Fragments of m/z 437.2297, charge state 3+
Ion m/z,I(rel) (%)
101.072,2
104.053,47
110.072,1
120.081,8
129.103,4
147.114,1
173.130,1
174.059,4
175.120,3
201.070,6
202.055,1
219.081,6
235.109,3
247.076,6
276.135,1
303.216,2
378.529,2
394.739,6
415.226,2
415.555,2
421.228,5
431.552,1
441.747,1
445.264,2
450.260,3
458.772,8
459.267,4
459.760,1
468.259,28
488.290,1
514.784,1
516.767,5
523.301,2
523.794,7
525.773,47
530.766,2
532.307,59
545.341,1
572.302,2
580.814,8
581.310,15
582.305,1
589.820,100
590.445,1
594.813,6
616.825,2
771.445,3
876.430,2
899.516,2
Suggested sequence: MDFQSRLERK
Confidence in the match: 0.99
Modifications: none
Precursor error: +4.9 ppm
Bond coverage: 7 of 9
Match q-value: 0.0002
Precursor neutral mass: 1308.667 Da
Order not shown by the fragments: S5-R6, L7-E8
Ion assignments:
147.114 → y1
303.216 → y2
545.341 → y4
394.739 → y6²⁺
458.772 → y7²⁺
532.307 → y8²⁺
589.820 → y9²⁺
247.076 → b2
129.103 → y1-H2O
771.445 → y6-NH3
899.516 → y7-NH3
450.260 → y7-NH3²⁺
523.301 → y8-H2O²⁺
523.794 → y8-NH3²⁺
580.814 → y9-H2O²⁺
581.310 → y9-NH3²⁺
219.081 → a2
431.552 → prec-NH3³⁺
276.135 → int(FQ)
101.072 → imm(Q)
104.053 → imm(M)
120.081 → imm(F)

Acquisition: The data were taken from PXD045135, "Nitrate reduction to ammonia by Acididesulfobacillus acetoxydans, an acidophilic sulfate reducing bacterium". Species: Acididesulfobacillus acetoxydans. The protease used was trypsin. MS/MS on Orbitrap Exploris 480, fragmentation by HCD.